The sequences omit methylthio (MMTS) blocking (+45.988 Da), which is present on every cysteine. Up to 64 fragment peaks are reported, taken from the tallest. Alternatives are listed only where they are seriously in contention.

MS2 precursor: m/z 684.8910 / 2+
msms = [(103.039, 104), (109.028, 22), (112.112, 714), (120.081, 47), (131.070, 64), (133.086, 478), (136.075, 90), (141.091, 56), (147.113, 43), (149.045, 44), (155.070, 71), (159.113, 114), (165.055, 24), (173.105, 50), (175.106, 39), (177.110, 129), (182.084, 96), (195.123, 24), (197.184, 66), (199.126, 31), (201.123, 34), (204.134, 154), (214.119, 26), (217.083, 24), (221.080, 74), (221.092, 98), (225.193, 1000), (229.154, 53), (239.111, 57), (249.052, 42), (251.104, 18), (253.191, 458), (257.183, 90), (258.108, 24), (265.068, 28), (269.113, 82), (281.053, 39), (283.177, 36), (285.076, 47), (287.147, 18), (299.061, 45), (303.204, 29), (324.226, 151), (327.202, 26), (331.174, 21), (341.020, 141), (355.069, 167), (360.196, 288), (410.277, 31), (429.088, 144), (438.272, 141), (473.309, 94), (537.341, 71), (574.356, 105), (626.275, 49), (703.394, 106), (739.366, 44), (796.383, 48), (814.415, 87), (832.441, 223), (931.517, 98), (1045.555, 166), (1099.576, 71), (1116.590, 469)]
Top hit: (+26)-ILANVEETIGVGK, more likely than not, 80%
Peak labels:
a2 225.193
a1 112.112
y11 1116.590
b2 253.191
y8 832.441
y10 1045.555
y2 204.134
b3 324.226
b4 438.272
y7 703.394
y6 574.356
y9 931.517
y5 473.309
b5 537.341
y1 147.113
a4 410.277
y3 303.204
int(NV) 214.119
int(IGVG) 327.202

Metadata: Taxon: Arabidopsis thaliana. The sample: extract: anti-GFP immunoprecipitation. Digested with trypsin. Spectra from Orbitrap Exploris 480.